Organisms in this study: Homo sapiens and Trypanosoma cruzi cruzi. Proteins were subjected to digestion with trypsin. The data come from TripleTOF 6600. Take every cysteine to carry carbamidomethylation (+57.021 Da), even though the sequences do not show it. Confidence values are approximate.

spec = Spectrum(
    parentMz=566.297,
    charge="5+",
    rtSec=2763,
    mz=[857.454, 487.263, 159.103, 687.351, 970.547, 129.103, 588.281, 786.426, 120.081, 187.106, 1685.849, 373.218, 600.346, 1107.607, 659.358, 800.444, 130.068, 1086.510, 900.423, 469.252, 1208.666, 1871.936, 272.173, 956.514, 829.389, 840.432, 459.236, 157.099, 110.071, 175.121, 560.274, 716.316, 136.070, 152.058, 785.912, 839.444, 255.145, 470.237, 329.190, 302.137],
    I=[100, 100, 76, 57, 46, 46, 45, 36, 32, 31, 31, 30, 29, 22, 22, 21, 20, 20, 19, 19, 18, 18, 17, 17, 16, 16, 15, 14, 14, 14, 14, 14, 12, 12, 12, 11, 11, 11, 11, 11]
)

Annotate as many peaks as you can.
y1 +R at 175.121, y2 +P at 272.173, y3 +T at 373.218, y4 +N at 487.263, y5 +I at 600.346, y6 +W at 786.426, y8 +LA at 970.547, y9 +H at 1107.607, y10 +T at 1208.666, y13++ +SQF at 785.912, y14 +D at 1685.849, y16 +SV at 1871.936, b4 at 459.236, b5 +E at 588.281, b6 +V at 687.351, b7 +L at 800.444, b8 +G at 857.454, b9 +V at 956.514, y2-NH3 at 255.145, y4-H2O at 469.252, y4-NH3 at 470.237, b8-H2O at 839.444, b8-NH3 at 840.432, a6 at 659.358, VS internal at 187.106, SVD internal at 302.137, imm. H at 110.071, imm. F at 120.081

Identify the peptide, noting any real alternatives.
1) KLGCEVLGVSVDSQFTHLAWINTPR	99%

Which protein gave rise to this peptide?
Peroxiredoxin-2 (PRDX2, P32119, Homo sapiens), residues 67 to 91.